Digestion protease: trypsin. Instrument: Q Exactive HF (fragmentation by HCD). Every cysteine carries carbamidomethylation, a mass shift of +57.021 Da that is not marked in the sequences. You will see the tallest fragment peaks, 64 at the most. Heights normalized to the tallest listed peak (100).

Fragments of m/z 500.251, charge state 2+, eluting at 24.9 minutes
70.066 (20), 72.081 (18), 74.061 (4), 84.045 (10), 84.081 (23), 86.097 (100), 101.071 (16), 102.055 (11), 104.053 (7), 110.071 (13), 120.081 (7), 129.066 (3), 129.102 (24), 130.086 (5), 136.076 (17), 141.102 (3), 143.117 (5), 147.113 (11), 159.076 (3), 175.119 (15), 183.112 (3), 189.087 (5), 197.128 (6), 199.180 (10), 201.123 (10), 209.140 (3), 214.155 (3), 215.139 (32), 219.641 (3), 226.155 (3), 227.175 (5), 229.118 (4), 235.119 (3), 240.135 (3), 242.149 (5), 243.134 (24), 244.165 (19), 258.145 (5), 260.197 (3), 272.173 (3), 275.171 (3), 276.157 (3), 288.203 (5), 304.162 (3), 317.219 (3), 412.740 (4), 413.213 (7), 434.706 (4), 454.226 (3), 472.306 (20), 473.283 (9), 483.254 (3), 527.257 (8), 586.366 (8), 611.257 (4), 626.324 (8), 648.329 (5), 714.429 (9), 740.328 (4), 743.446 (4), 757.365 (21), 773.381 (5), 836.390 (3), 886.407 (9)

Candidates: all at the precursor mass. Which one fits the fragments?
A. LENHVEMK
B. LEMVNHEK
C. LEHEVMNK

Best fit: B
The counts of b and y ions that match are 4 for A, 8 for B and 4 for C.

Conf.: 99%
Ions assigned: 72.081: V immonium, 84.045: E-H2O immonium, 84.081: K-NH3 immonium, 86.097: L/I immonium, 102.055: E immonium, 104.053: M immonium, 110.071: H immonium, 129.102: y1-H2O, 130.086: y1-NH3, 147.113: y1, 215.139: a2, 243.134: b2, 258.145: y2-H2O, 276.157: y2, 413.213: y3, 434.706: y7-H2O²⁺, 527.257: y4, 626.324: y5, 757.365: y6, 886.407: y7